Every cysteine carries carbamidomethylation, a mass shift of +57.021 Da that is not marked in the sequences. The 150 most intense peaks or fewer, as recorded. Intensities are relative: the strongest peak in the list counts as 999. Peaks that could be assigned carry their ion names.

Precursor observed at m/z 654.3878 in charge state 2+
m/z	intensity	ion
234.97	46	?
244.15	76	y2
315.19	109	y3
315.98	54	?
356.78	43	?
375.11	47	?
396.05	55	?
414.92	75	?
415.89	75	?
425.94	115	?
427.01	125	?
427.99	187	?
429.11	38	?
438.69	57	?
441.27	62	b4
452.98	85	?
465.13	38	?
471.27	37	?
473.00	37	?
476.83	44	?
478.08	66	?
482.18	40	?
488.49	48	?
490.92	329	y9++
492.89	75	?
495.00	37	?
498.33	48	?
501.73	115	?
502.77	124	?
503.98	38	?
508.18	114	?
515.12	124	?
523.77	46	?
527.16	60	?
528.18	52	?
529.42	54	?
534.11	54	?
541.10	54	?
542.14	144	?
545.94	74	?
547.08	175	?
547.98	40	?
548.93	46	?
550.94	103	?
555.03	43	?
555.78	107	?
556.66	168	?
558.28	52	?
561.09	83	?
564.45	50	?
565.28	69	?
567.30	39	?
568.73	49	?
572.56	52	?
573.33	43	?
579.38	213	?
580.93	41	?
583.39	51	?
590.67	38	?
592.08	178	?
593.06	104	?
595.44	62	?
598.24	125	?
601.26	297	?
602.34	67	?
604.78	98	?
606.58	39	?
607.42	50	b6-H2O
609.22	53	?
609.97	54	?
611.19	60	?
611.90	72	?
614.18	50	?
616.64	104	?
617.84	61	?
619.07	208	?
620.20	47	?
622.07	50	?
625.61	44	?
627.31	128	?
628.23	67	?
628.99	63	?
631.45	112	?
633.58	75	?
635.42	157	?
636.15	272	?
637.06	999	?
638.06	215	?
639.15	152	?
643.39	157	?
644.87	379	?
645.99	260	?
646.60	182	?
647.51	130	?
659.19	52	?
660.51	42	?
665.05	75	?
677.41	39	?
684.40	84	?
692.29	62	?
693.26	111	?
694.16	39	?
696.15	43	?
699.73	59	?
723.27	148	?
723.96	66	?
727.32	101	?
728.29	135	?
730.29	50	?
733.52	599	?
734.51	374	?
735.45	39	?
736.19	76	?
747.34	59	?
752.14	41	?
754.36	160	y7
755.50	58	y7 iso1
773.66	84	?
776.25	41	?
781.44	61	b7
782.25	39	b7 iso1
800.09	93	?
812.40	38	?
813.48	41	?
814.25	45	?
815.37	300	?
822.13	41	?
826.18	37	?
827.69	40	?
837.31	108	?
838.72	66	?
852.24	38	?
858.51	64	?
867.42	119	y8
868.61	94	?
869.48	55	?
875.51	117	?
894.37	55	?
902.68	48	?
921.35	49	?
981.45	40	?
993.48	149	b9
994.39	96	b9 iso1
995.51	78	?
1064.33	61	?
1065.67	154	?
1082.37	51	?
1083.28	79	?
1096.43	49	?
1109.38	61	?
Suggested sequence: VVEIIARPDAPK
Confidence in the match: high, 90%
Competing matches: none
Elemental formula: C59H102N16O17 | Precursor neutral mass: 1306.761 Da | Order taken from the database: V1-E3, A6-R7, P8-D9, P11-K12

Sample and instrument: Peptides were generated by digestion with trypsin. Fragmentation by CID. The fragment scans are low resolution (about ±0.5 m/z).